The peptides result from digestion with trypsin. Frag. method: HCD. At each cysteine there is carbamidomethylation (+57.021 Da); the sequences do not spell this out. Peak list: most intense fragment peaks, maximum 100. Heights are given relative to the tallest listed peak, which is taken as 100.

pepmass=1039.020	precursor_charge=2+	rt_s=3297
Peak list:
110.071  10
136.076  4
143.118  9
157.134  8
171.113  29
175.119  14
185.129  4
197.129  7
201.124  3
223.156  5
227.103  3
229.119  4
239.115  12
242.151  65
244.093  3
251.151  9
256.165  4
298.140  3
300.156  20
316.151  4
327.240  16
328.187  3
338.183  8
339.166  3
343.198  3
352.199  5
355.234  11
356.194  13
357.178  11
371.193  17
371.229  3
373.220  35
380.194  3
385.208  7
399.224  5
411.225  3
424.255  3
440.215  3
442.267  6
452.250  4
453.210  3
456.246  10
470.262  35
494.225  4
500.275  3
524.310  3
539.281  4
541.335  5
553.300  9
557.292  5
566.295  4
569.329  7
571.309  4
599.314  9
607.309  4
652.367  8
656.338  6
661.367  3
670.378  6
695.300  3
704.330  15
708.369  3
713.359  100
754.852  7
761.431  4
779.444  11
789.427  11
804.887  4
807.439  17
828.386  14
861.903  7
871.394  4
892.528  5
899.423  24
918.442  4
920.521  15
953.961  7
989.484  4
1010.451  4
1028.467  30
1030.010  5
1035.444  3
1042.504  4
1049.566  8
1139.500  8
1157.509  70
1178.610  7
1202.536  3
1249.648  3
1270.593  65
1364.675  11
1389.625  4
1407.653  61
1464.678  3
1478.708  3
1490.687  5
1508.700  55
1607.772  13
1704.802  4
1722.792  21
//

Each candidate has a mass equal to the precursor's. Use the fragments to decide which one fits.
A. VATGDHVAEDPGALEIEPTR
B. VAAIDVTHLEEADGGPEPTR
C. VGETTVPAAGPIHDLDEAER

B, peptide VAAIDVTHLEEADGGPEPTR. b and y ions that find a matching peak: 7 for A, 34 for B and 2 for C.

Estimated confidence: 0.99
Matched peaks:
immonium H: 110.071
a2: 143.118
int AI-CO: 157.134
b2: 171.113
y1: 175.119
int AI: 185.129
int VT: 201.124
int HL-CO: 223.156
int PE: 227.103
int ID: 229.119
int TH: 239.115
b3: 242.151
int ADG: 244.093
int HL: 251.151
int AAI: 256.165
int DVT-H2O: 298.140
int AID: 300.156
int DVT: 316.151
a4: 327.240
int IDV: 328.187
int VTH: 338.183
int THL: 352.199
b4: 355.234
y3-NH3: 356.194
int AAID: 371.193
y3: 373.220
int HLE: 380.194
int AIDV: 399.224
a5: 442.267
b5-H2O: 452.250
int DVTH: 453.210
b5: 470.262
a6: 541.335
b6: 569.329
y5: 599.314
b7-H2O: 652.367
y6: 656.338
b7: 670.378
y13^2: 704.330
y7: 713.359
y14^2: 754.852
a8: 779.444
b8-H2O: 789.427
b8: 807.439
y8: 828.386
y16^2: 861.903
a9: 892.528
y9: 899.423
y17^2: 918.442
b9: 920.521
y18^2: 953.961
y19^2: 989.484
y10-H2O: 1010.451
y10: 1028.467
precursor-H2O^2: 1030.010
b10: 1049.566
y11-H2O: 1139.500
y11: 1157.509
b11: 1178.610
b12: 1249.648
y12: 1270.593
b13: 1364.675
y13: 1407.653
b15: 1478.708
y14-H2O: 1490.687
y14: 1508.700
y15: 1607.772
b17: 1704.802
y16: 1722.792